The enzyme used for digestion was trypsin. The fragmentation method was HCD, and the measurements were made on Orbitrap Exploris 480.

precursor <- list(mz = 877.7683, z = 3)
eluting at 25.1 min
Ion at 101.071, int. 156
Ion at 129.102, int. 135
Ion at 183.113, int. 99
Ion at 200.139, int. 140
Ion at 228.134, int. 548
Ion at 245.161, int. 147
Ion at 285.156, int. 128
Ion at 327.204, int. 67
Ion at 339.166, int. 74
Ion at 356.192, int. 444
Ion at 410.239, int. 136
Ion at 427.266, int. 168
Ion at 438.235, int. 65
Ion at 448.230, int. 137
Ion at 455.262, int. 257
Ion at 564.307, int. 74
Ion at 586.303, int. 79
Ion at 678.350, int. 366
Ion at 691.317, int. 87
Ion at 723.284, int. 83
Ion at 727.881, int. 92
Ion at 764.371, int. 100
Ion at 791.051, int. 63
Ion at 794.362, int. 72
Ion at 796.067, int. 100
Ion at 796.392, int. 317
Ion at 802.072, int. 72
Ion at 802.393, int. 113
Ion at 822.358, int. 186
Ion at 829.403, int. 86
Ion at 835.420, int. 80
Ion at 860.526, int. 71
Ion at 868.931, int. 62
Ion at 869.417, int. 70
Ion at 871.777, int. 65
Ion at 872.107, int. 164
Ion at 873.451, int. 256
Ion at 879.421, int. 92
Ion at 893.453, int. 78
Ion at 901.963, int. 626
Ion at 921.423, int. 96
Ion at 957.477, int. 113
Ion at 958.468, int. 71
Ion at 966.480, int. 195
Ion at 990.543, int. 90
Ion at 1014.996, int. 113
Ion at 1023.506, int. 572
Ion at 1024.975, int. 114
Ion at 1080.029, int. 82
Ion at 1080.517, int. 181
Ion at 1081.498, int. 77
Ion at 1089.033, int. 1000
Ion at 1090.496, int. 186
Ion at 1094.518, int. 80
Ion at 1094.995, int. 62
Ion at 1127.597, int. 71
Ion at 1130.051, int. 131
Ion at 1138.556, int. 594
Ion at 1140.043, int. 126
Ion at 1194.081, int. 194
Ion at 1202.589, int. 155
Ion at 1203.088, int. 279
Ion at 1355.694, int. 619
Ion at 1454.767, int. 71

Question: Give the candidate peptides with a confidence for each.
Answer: AGVQVMNEGPGHVPMHLIRENMSK
Confidence: 99%
Competing matches: none found

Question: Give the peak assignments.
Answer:
- 101.071: a2
- 129.102: y1-H2O
- 200.139: a3
- 228.134: b3
- 285.156: GVQ internal
- 327.204: VQV internal
- 339.166: b4-NH3
- 356.192: b4
- 427.266: a5
- 438.235: b5-NH3
- 455.262: b5
- 564.307: y9²⁺
- 586.303: b6
- 678.350: y11²⁺
- 727.881: y12²⁺
- 764.371: y6
- 868.931: b17-H2O²⁺
- 869.417: b17-NH3²⁺
- 871.777: p-H2O³⁺
- 872.107: p-NH3³⁺
- 873.451: y15²⁺
- 893.453: y16-NH3²⁺
- 901.963: y16²⁺
- 957.477: y17-H2O²⁺
- 966.480: y17²⁺
- 990.543: y8
- 1014.996: y18-NH3²⁺
- 1023.506: y18²⁺
- 1080.029: y19-H2O²⁺
- 1080.517: y19-NH3²⁺
- 1089.033: y19²⁺
- 1127.597: y9
- 1130.051: y20-NH3²⁺
- 1138.556: y20²⁺
- 1194.081: y21-NH3²⁺
- 1202.589: y21²⁺
- 1203.088: y21²⁺+i
- 1355.694: y11
- 1454.767: y12

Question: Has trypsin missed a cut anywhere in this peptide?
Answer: 1, located after R19.

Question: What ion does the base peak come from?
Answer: The peak at m/z 1089.033 is y19²⁺: the last 19 residues (MNEGPGHVPMHLIRENMSK), charge 2+.